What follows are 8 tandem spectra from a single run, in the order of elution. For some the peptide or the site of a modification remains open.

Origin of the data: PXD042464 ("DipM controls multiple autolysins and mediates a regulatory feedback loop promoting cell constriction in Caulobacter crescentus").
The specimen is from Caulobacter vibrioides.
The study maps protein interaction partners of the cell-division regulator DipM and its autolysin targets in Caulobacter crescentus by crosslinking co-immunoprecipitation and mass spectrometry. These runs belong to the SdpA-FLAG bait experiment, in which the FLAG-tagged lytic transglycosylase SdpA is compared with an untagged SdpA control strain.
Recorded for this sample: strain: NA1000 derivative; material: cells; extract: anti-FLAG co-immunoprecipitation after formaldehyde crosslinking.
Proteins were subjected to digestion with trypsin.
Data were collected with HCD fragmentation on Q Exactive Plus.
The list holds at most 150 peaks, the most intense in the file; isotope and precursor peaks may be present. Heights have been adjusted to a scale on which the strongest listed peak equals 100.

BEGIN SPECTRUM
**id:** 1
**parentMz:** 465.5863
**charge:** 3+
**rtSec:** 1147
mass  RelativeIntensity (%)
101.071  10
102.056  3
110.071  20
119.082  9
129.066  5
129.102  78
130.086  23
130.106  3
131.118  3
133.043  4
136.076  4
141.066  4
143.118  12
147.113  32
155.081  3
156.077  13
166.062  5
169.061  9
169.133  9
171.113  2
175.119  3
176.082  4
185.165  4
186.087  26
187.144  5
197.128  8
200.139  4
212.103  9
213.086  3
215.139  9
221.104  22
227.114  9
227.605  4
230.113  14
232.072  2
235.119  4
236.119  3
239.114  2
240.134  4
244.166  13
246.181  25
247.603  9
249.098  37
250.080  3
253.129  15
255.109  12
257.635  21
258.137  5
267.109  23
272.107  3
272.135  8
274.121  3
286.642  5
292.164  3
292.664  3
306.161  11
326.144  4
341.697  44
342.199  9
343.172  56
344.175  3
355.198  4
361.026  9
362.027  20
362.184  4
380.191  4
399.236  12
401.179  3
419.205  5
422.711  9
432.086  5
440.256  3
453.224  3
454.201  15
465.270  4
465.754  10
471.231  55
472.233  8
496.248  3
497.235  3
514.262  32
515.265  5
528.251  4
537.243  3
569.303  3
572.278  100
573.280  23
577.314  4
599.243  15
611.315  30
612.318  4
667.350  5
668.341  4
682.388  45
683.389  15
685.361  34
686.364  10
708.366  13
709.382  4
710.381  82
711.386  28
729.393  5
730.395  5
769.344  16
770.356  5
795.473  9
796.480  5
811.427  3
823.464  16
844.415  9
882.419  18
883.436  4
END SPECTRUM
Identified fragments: [(175.119, "y1 +R"), (272.135, "y2 +D(-18.01)"), (343.172, "y3 +A"), (471.231, "y4 +Q"), (236.119, "y4²⁺"), (572.278, "y5 +T"), (286.642, "y5²⁺"), (685.361, "y6 +I"), (399.236, "b3 +LER"), (514.262, "b4 +D"), (257.635, "b4²⁺"), (611.315, "b5 +P"), (306.161, "b5²⁺"), (710.381, "b6 +V"), (823.464, "b7 +I"), (255.109, "y2-NH3"), (326.144, "y3-NH3"), (453.224, "y4-H2O"), (454.201, "y4-NH3"), (227.114, "y4-H2O²⁺"), (227.605, "y4-NH3²⁺"), (667.350, "y6-H2O"), (668.341, "y6-NH3"), (496.248, "b4-H2O"), (497.235, "b4-NH3"), (215.139, "a2"), (682.388, "a6"), (795.473, "a7"), (141.066, "int AD(-18.01)-CO"), (169.061, "int AD(-18.01)"), (169.133, "int PV-CO"), (197.128, "int PV"), (212.103, "int TQ-H2O"), (213.086, "int DP"), (230.113, "int TQ"), (401.179, "int ERD"), (101.071, "immonium Q"), (102.056, "immonium E"), (258.137, "b4²⁺ 13C"), (344.175, "y3 13C"), (472.233, "y4 13C"), (515.265, "b4 13C"), (573.280, "y5 13C"), (612.318, "b5 13C"), (683.389, "a6 13C"), (686.364, "y6 13C"), (711.386, "b6 13C"), (796.480, "a7 13C")]
Call: LERDPVITQAD(-18.01)R
Match probability: 90%
Explained intensity: 54%
Protein's organism: Caulobacter vibrioides

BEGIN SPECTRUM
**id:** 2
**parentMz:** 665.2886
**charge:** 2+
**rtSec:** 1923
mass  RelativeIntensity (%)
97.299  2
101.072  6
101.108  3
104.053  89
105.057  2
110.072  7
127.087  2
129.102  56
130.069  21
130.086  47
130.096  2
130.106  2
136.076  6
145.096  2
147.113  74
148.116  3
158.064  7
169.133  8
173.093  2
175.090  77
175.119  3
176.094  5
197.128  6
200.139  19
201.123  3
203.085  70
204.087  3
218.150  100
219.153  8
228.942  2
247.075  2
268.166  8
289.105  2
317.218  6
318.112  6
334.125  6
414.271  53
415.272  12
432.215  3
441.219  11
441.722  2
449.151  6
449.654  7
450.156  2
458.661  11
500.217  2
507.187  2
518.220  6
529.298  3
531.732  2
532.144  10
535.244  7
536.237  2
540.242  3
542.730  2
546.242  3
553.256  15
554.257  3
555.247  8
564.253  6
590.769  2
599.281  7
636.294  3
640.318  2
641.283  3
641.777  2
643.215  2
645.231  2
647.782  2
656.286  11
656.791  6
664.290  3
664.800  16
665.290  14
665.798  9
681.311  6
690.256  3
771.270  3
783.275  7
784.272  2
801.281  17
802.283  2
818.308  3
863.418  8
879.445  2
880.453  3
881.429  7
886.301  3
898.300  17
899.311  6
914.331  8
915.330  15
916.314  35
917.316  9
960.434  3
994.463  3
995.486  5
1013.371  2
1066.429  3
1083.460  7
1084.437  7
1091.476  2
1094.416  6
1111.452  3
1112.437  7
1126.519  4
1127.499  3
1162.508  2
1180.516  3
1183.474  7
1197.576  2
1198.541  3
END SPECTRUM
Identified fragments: [(147.113, "y1 +K"), (218.150, "y2 +A"), (317.218, "y3 +V"), (414.271, "y4 +P"), (553.256, "y5 +D(+23.96)"), (681.311, "y6 +Q"), (881.429, "y8 +SL"), (441.219, "y8²⁺"), (1127.499, "y10 +MD"), (564.253, "y10²⁺"), (1198.541, "y11 +A"), (203.085, "b2 +MA"), (334.125, "b3 +M"), (449.151, "b4 +D"), (916.314, "b8"), (1013.371, "b9 +P"), (1112.437, "b10 +V"), (1183.474, "b11 +A"), (129.102, "y1-H2O"), (130.086, "y1-NH3"), (200.139, "y2-H2O"), (201.123, "y2-NH3"), (535.244, "y5-H2O"), (863.418, "y8-H2O"), (432.215, "y8-H2O²⁺"), (555.247, "y10-H2O²⁺"), (1180.516, "y11-H2O"), (590.769, "y11-H2O²⁺"), (898.300, "b8-H2O"), (1094.416, "b10-H2O"), (175.090, "a2"), (1084.437, "a10"), (656.286, "parent-H2O²⁺"), (665.290, "parent²⁺"), (169.133, "int PV-CO"), (197.128, "int PV"), (247.075, "int MD"), (268.166, "int PVA"), (318.112, "int AMD"), (101.072, "immonium Q"), (101.108, "immonium K"), (104.053, "immonium M"), (105.057, "immonium M 13C"), (148.116, "y1 13C"), (176.094, "a2 13C"), (204.087, "b2 13C"), (219.153, "y2 13C"), (415.272, "y4 13C"), (441.722, "y8²⁺ 13C"), (450.156, "b4 13C"), (554.257, "y5 13C"), (656.791, "parent-H2O²⁺ 13C"), (899.311, "b8-H2O 13C"), (917.316, "b8 13C")]
Call: MAMDSLQDPVAK and an aluminium ion in place of three protons (+23.958 Da), position not fixed by the fragments
Match probability: 90%
Protein's organism: Caulobacter vibrioides

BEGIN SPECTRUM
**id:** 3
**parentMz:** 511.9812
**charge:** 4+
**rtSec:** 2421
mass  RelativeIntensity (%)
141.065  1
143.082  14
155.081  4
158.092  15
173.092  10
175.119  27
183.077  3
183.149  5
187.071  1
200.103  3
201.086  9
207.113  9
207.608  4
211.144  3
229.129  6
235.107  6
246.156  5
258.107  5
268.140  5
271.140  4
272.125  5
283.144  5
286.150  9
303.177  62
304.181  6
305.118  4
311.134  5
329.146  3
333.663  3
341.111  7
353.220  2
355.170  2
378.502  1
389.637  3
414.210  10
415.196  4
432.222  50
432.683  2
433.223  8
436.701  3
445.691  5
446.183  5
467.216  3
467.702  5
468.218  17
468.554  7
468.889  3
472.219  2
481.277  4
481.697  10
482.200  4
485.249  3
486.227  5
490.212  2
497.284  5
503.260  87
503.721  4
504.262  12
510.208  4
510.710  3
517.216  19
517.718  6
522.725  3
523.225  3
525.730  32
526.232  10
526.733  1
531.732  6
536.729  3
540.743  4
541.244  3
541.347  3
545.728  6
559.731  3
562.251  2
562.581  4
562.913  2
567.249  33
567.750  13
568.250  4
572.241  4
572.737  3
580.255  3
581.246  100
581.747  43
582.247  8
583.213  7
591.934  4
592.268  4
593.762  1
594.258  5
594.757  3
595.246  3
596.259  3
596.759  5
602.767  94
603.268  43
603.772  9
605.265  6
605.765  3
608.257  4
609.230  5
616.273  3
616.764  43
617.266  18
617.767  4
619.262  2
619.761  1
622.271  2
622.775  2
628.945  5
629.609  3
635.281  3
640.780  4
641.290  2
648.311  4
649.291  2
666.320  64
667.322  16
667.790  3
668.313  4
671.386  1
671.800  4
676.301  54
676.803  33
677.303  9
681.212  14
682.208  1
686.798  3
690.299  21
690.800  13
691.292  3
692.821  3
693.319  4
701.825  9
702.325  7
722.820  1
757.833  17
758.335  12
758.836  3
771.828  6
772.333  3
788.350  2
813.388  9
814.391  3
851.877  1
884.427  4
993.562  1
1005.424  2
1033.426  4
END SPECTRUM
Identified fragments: [(175.119, "y1 +R"), (246.156, "y2 +A"), (303.177, "y3 +G"), (432.222, "y4 +E"), (503.260, "y5 +A"), (666.320, "y6 +Y"), (333.663, "y6²⁺"), (813.388, "y7 +F"), (884.427, "y8 +A"), (851.877, "y16²⁺"), (143.082, "b2 +AA"), (272.125, "b3 +E"), (681.212, "b7"), (1033.426, "b11"), (158.092, "y1-NH3"), (229.129, "y2-NH3"), (286.150, "y3-NH3"), (414.210, "y4-H2O"), (415.196, "y4-NH3"), (207.608, "y4-H2O²⁺"), (485.249, "y5-H2O"), (486.227, "y5-NH3"), (648.311, "y6-H2O"), (649.291, "y6-NH3"), (1005.424, "a11"), (258.107, "int AEG"), (271.140, "int AAQ"), (311.134, "int EAQ-H2O"), (329.146, "int EAQ"), (353.220, "int PIAA"), (481.277, "int PIAAQ"), (304.181, "y3 13C"), (433.223, "y4 13C"), (504.262, "y5 13C"), (667.322, "y6 13C"), (814.391, "y7 13C")]
Call: AAEAQGDPIAAQAFYAEGAR with a calcium ion in place of two protons (+37.947 Da) (unlocalised)
Match probability: 90%
Protein's organism: Caulobacter vibrioides

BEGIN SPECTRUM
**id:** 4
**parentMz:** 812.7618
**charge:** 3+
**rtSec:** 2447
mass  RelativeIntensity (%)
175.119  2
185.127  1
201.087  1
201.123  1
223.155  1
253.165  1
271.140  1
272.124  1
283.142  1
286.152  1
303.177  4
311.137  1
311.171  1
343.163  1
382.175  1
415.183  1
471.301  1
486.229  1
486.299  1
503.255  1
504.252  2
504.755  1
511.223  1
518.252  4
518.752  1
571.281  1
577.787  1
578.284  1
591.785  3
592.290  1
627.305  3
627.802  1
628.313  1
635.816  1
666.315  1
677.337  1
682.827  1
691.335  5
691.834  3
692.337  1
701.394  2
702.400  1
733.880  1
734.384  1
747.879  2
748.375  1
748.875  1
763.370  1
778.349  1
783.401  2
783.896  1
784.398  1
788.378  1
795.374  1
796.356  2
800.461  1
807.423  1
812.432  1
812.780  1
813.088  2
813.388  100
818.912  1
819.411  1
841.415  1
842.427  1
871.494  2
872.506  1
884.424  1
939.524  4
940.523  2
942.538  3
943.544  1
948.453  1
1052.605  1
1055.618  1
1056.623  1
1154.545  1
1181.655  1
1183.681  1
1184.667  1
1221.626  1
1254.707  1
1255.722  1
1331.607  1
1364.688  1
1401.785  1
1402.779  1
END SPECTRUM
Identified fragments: [(175.119, "y1 +R"), (486.299, "y4 +PIT"), (701.394, "y7 +GAS"), (800.461, "y8 +V"), (871.494, "y9 +A"), (942.538, "y10 +A"), (1055.618, "y11 +I"), (1183.681, "y12 +Q"), (1254.707, "y13 +A"), (1401.785, "y14 +F"), (571.281, "b5"), (841.415, "b9"), (518.252, "b10²⁺ +H(+57.02)"), (591.785, "b11²⁺ +F"), (627.305, "b12²⁺ +A"), (691.335, "b13²⁺ +Q"), (747.879, "b14²⁺ +I"), (783.401, "b15²⁺ +A"), (818.912, "b16²⁺ +A"), (253.165, "b2-NH3"), (682.827, "b13-NH3²⁺"), (185.127, "int IA"), (271.140, "int AAAG"), (518.752, "b10²⁺ 13C"), (592.290, "b11²⁺ 13C"), (627.802, "b12²⁺ 13C"), (691.834, "b13²⁺ 13C"), (692.337, "b13²⁺ 13C2"), (702.400, "y7 13C"), (748.375, "b14²⁺ 13C"), (748.875, "b14²⁺ 13C2"), (783.896, "b15²⁺ 13C"), (784.398, "b15²⁺ 13C2"), (819.411, "b16²⁺ 13C"), (943.544, "y10 13C"), (1056.623, "y11 13C"), (1402.779, "y14 13C")]
Call: LRDADAAAGH(+57.02)FAQIAAVGASPITR
Match probability: 65%

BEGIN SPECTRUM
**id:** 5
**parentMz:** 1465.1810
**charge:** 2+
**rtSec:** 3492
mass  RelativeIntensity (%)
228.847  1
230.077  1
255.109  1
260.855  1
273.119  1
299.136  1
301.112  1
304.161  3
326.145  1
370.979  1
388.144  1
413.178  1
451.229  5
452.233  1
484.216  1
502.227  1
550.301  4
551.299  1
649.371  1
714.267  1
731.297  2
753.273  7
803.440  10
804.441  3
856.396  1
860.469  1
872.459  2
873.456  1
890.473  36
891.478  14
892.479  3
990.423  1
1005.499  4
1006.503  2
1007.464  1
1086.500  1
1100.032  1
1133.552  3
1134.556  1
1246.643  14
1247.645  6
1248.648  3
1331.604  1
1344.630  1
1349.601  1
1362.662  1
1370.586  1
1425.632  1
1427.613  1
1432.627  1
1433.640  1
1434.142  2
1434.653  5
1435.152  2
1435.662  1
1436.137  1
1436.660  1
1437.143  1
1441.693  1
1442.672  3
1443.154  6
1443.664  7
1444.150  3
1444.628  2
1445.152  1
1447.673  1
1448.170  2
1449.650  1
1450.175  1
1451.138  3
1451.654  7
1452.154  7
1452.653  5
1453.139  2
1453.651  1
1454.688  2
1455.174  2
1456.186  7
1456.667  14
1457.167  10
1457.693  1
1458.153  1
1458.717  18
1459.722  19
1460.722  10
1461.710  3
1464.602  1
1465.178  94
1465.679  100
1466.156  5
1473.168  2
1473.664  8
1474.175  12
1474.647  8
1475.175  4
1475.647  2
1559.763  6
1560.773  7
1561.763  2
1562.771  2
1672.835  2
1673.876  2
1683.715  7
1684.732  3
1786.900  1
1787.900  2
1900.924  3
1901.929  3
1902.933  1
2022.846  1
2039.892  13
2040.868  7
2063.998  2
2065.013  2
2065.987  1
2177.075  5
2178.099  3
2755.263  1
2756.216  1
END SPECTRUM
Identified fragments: [(304.161, "y2 +ER"), (451.229, "y3 +F"), (550.301, "y4 +V"), (649.371, "y5 +V"), (803.440, "y7 +PG"), (890.473, "y8 +S"), (1005.499, "y9 +D"), (1133.552, "y10 +Q"), (1246.643, "y11 +L"), (1458.717, "y13 +PD"), (1559.763, "y14 +T"), (1672.835, "y15 +L"), (1786.900, "y16 +N"), (1900.924, "y17 +N"), (2063.998, "y18 +Y"), (2177.075, "y19 +L"), (273.119, "b3 +ANS"), (502.227, "b6 +ASA"), (753.273, "b8 +ND(+21.98)"), (1370.586, "b13"), (1683.715, "b16 +TPD"), (2039.892, "b19 +LQD"), (2755.263, "b26"), (872.459, "y8-H2O"), (1344.630, "y12-NH3"), (1441.693, "y13-NH3"), (255.109, "b3-H2O"), (326.145, "b4-H2O"), (413.178, "b5-H2O"), (484.216, "b6-H2O"), (2022.846, "b19-NH3"), (1456.186, "parent-H2O²⁺"), (1456.667, "parent-NH3²⁺"), (1465.178, "parent²⁺"), (452.233, "y3 13C"), (551.299, "y4 13C"), (804.441, "y7 13C"), (873.456, "y8-H2O 13C"), (891.478, "y8 13C"), (892.479, "y8 13C2"), (1006.503, "y9 13C"), (1134.556, "y10 13C"), (1247.645, "y11 13C"), (1248.648, "y11 13C2"), (1457.167, "parent-NH3²⁺ 13C"), (1459.722, "y13 13C"), (1460.722, "y13 13C2"), (1465.679, "parent²⁺ 13C"), (1560.773, "y14 13C"), (1561.763, "y14 13C2"), (1562.771, "y14 13C3"), (1684.732, "b16 13C"), (1901.929, "y17 13C"), (1902.933, "y17 13C2"), (2065.013, "y18 13C")]
Call: ANSASANDLYNNLTPDLQDSPGVVFER, carrying a sodium ion in place of a proton (+21.982 Da) at an undetermined site
Match probability: 90%
Protein's organism: Caulobacter vibrioides

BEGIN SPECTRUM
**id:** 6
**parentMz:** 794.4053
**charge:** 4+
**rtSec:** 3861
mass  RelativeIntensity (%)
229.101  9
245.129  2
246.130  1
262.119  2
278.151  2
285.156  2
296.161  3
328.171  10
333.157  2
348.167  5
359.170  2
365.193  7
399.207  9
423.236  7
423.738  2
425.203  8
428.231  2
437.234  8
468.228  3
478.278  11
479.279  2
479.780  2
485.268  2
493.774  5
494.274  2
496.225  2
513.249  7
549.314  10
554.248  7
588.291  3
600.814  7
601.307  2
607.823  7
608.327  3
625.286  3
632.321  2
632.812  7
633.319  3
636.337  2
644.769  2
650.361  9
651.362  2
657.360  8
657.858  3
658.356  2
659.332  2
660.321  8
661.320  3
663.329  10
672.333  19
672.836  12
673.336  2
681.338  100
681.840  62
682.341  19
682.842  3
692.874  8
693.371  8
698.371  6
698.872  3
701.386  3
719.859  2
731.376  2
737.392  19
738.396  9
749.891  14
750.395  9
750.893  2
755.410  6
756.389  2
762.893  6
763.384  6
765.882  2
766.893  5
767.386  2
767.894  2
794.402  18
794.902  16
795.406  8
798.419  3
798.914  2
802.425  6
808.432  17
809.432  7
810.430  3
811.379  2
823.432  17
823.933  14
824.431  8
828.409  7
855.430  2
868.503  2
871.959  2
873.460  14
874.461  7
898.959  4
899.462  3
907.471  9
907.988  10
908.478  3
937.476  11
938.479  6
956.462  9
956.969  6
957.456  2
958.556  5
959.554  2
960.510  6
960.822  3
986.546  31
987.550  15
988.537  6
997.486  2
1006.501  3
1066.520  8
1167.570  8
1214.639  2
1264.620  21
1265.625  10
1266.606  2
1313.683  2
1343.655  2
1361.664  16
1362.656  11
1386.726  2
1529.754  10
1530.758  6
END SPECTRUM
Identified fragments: [(365.193, "y2 +W(+3.99)R"), (478.278, "y3 +I"), (549.314, "y4 +A"), (650.361, "y5 +T"), (737.392, "y6 +S"), (808.432, "y7 +A"), (937.476, "y8 +E"), (1066.520, "y9 +E"), (1167.570, "y10 +T"), (1264.620, "y11 +P"), (632.812, "y11²⁺"), (1361.664, "y12 +P"), (681.338, "y12²⁺"), (1529.754, "y14 +PA"), (588.291, "b5"), (802.425, "b7 +TL"), (873.460, "b8 +A"), (437.234, "b8²⁺"), (986.546, "b9 +L"), (493.774, "b9²⁺"), (1214.639, "b11 +PM"), (607.823, "b11²⁺"), (657.360, "b12²⁺ +V"), (692.874, "b13²⁺ +A"), (749.891, "b14²⁺ +N"), (823.432, "b15²⁺ +F"), (871.959, "b16²⁺ +P"), (907.471, "b17²⁺ +A"), (348.167, "y2-NH3"), (1343.655, "y12-H2O"), (672.333, "y12-H2O²⁺"), (428.231, "b8-H2O²⁺"), (485.268, "b9-NH3²⁺"), (898.959, "b17-NH3²⁺"), (958.556, "a9"), (794.402, "parent⁴⁺"), (229.101, "int PM"), (245.129, "int FP"), (262.119, "int NF"), (278.151, "int PPT-H2O"), (285.156, "int VAN"), (296.161, "int PPT"), (328.171, "int PMV"), (333.157, "int ANF"), (359.170, "int NFP"), (399.207, "int PMVA"), (425.203, "int PPTE"), (513.249, "int PMVAN"), (554.248, "int PPTEE"), (625.286, "int PPTEEA"), (660.321, "int PMVANF"), (479.279, "y3 13C"), (494.274, "b9²⁺ 13C"), (608.327, "b11²⁺ 13C"), (633.319, "y11²⁺ 13C"), (651.362, "y5 13C"), (657.858, "b12²⁺ 13C"), (658.356, "b12²⁺ 13C2"), (661.320, "int PMVANF 13C"), (672.836, "y12-H2O²⁺ 13C"), (673.336, "y12-H2O²⁺ 13C2"), (681.840, "y12²⁺ 13C"), (682.341, "y12²⁺ 13C2"), (682.842, "y12²⁺ 13C3"), (693.371, "b13²⁺ 13C"), (738.396, "y6 13C"), (750.395, "b14²⁺ 13C"), (750.893, "b14²⁺ 13C2"), (809.432, "y7 13C"), (810.430, "y7 13C2"), (823.933, "b15²⁺ 13C"), (824.431, "b15²⁺ 13C2"), (874.461, "b8 13C"), (899.462, "b17-NH3²⁺ 13C"), (938.479, "y8 13C"), (959.554, "a9 13C"), (987.550, "b9 13C"), (1265.625, "y11 13C"), (1362.656, "y12 13C"), (1530.758, "y14 13C")]
Call: RKGMDTLALPMVANFPAPPTEEASTAIW(+3.99)R
Match probability: 90%
Explained intensity: 80%
Protein's organism: Caulobacter vibrioides

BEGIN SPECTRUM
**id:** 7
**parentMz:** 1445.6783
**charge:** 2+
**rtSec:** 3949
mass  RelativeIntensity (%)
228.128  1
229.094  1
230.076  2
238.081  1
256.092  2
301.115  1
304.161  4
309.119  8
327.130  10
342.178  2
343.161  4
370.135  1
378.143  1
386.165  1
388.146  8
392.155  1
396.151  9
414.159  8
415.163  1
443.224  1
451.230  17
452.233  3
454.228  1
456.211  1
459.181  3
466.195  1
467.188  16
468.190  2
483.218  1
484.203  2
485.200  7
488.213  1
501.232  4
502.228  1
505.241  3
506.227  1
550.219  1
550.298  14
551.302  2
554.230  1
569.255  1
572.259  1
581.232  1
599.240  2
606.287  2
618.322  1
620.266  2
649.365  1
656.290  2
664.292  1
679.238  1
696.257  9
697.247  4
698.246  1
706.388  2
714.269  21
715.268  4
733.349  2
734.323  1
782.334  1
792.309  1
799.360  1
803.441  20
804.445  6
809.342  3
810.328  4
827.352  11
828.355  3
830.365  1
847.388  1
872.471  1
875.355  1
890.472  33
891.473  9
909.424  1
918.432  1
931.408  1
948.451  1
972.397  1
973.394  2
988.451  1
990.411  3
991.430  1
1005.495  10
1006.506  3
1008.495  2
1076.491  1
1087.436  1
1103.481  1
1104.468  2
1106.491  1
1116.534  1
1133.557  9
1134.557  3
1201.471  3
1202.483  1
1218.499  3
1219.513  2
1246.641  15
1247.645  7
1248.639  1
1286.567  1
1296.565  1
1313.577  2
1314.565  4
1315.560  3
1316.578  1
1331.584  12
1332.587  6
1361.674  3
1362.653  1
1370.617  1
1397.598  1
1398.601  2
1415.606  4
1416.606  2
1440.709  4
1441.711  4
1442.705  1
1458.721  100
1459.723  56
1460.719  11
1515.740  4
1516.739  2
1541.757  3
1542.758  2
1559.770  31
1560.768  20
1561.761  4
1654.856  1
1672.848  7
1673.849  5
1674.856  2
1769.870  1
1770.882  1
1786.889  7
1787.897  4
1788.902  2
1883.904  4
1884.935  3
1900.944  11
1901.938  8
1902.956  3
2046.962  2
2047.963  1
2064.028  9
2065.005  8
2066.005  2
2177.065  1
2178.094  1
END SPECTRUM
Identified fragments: [(304.161, "y2 +ER"), (451.230, "y3 +F"), (550.298, "y4 +V"), (649.365, "y5 +V"), (706.388, "y6 +G"), (803.441, "y7 +P"), (890.472, "y8 +S"), (1005.495, "y9 +D"), (1133.557, "y10 +Q"), (1246.641, "y11 +L"), (1361.674, "y12 +D"), (1458.721, "y13 +P"), (1559.770, "y14 +T"), (1672.848, "y15 +L"), (1786.889, "y16 +N"), (1900.944, "y17 +N"), (256.092, "b3 +AN(-17.03)S"), (327.130, "b4 +A"), (414.159, "b5 +S"), (485.200, "b6 +A"), (599.240, "b7 +N"), (714.269, "b8 +D"), (827.352, "b9 +L"), (990.411, "b10 +Y"), (1104.468, "b11 +N"), (1218.499, "b12 +N"), (1331.584, "b13 +L"), (1116.534, "y10-NH3"), (1440.709, "y13-H2O"), (1541.757, "y14-H2O"), (1769.870, "y16-NH3"), (1883.904, "y17-NH3"), (2046.962, "y18-NH3"), (238.081, "b3-H2O"), (309.119, "b4-H2O"), (396.151, "b5-H2O"), (467.188, "b6-H2O"), (581.232, "b7-H2O"), (696.257, "b8-H2O"), (697.247, "b8-NH3"), (809.342, "b9-H2O"), (810.328, "b9-NH3"), (972.397, "b10-H2O"), (973.394, "b10-NH3"), (1087.436, "b11-NH3"), (1201.471, "b12-NH3"), (1313.577, "b13-H2O"), (1314.565, "b13-NH3"), (1415.606, "b14-NH3"), (386.165, "a5"), (799.360, "a9"), (229.094, "int NN"), (230.076, "int ND"), (301.115, "int AND"), (342.178, "int NNL"), (343.161, "int NDL"), (388.146, "int SAND"), (392.155, "int YNN"), (443.224, "int NNLT"), (454.228, "int PDLQ"), (505.241, "int LYNN"), (506.227, "int NDLY"), (569.255, "int PDLQD"), (656.290, "int PDLQDS"), (415.163, "b5 13C"), (452.233, "y3 13C"), (468.190, "b6-H2O 13C"), (551.302, "y4 13C"), (698.246, "b8-NH3 13C"), (715.268, "b8 13C"), (804.445, "y7 13C"), (828.355, "b9 13C"), (891.473, "y8 13C"), (1006.506, "y9 13C"), (1134.557, "y10 13C"), (1202.483, "b12-NH3 13C"), (1219.513, "b12 13C"), (1247.645, "y11 13C"), (1248.639, "y11 13C2"), (1315.560, "b13-NH3 13C"), (1332.587, "b13 13C"), (1416.606, "b14-NH3 13C"), (1441.711, "y13-H2O 13C"), (1442.705, "y13-H2O 13C2"), (1459.723, "y13 13C"), (1460.719, "y13 13C2"), (1542.758, "y14-H2O 13C"), (1560.768, "y14 13C"), (1561.761, "y14 13C2"), (1673.849, "y15 13C"), (1674.856, "y15 13C2"), (1770.882, "y16-NH3 13C"), (1787.897, "y16 13C"), (1788.902, "y16 13C2"), (1901.938, "y17 13C"), (1902.956, "y17 13C2"), (2047.963, "y18-NH3 13C")]
Call: AN(-17.03)SASANDLYNNLTPDLQDSPGVVFER
Match probability: 70%

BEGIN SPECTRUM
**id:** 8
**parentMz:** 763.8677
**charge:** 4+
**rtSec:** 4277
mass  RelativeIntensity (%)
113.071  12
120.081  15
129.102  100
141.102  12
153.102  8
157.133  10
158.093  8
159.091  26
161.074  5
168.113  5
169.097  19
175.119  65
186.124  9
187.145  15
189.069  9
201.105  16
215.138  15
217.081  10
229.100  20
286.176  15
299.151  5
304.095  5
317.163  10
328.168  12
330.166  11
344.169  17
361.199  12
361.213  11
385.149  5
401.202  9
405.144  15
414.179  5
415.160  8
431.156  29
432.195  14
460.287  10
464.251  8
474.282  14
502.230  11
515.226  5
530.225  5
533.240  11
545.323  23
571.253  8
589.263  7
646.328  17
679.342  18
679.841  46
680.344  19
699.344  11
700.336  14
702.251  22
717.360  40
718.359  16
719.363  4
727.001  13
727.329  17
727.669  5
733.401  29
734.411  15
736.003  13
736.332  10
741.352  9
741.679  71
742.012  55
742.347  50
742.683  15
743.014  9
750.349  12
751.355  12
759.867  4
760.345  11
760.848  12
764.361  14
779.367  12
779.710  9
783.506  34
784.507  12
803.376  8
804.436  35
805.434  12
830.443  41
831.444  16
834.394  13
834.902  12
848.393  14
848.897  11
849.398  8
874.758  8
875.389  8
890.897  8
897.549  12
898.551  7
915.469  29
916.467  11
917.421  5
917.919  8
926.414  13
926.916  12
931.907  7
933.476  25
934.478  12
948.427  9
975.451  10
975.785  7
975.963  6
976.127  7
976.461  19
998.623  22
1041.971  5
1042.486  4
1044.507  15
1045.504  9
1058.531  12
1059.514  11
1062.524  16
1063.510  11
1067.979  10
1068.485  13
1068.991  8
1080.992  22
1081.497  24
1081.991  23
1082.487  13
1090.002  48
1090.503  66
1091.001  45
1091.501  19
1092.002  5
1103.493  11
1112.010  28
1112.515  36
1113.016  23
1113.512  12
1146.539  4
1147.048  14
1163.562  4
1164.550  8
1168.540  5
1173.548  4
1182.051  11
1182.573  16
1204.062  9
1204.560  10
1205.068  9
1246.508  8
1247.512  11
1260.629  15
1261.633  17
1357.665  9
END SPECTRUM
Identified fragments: no ion series assigned
Call: none found